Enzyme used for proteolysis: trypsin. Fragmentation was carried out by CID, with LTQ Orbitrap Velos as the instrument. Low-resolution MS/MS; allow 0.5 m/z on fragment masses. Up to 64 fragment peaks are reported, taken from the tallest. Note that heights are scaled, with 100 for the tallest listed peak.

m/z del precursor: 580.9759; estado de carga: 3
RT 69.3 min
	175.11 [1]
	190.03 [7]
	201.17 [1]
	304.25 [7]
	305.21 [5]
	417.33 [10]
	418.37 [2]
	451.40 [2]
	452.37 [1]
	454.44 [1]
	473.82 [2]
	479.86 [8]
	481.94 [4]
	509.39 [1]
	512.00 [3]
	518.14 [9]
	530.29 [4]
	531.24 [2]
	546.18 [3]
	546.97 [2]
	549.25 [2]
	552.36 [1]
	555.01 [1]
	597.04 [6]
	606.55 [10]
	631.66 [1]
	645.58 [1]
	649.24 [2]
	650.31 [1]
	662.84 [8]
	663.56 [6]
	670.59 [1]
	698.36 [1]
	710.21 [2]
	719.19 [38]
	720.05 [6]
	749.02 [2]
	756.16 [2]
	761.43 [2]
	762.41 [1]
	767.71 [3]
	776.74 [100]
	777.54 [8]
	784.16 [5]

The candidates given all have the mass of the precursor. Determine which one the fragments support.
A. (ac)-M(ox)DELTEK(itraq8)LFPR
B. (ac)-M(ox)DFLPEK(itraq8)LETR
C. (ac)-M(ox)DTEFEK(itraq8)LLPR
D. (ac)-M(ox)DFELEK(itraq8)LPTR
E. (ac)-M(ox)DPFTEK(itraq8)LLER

Option E. The counts of b and y ions that match are 8 for A, 9 for B, 7 for C, 8 for D and 17 for E.

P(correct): 0.99
What each peak is:
| m/z | ion |
|---|---|
| 190.03 | b1 |
| 304.25 | y2 |
| 417.33 | y3 |
| 418.37 | y3+i |
| 479.86 | y9^3 |
| 481.94 | y5^2 |
| 518.14 | y10^3 |
| 530.29 | y4 |
| 531.24 | y4+i |
| 597.04 | y7^2 |
| 606.55 | b7^2 |
| 662.84 | b8^2 |
| 719.19 | y9^2 |
| 776.74 | y10^2 |
| 784.16 | b10^2 |